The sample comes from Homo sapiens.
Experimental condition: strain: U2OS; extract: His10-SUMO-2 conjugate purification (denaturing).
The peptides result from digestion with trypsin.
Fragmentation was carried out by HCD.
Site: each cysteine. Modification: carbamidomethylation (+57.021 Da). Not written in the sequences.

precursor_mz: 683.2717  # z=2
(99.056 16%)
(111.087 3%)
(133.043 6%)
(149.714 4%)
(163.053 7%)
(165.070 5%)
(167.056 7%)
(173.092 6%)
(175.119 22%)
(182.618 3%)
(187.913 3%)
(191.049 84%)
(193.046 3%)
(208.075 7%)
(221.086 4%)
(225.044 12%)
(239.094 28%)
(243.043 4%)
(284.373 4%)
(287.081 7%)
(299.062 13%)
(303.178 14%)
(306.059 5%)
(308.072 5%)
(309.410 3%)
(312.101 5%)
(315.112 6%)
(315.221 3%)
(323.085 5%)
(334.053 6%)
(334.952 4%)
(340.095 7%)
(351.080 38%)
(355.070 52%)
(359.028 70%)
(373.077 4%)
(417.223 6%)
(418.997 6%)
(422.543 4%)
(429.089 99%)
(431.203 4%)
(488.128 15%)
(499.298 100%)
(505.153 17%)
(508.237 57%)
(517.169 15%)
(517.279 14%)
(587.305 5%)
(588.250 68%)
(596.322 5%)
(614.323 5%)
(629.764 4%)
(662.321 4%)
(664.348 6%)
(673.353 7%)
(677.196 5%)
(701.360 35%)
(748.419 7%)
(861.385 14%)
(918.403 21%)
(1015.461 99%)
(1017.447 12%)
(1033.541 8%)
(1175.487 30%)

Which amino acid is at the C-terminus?
It is arginine (R).

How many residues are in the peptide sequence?
Residues: 11.

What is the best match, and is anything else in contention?
[Carbamyl]-M[Oxidation]CPGCSDPVQR (prob. 0.99)

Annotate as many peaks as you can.
y1 175.119 | y2 303.178 | y4 499.298 | y5 614.323 | y6 701.360 | y7 861.385 | y7^2 431.203 | y8 918.403 | y9 1015.461 | y9^2 508.237 | y10 1175.487 | y10^2 588.250 | b1 191.049 | b2 351.080 | b4 505.153 | y5-H2O 596.322 | b2-CH4SO 287.081 | a1 163.053 | a2 323.085 | internal CPG 315.112 | internal PGCSD 517.169 | imm. C(cam) 133.043

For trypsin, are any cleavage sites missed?
It has none.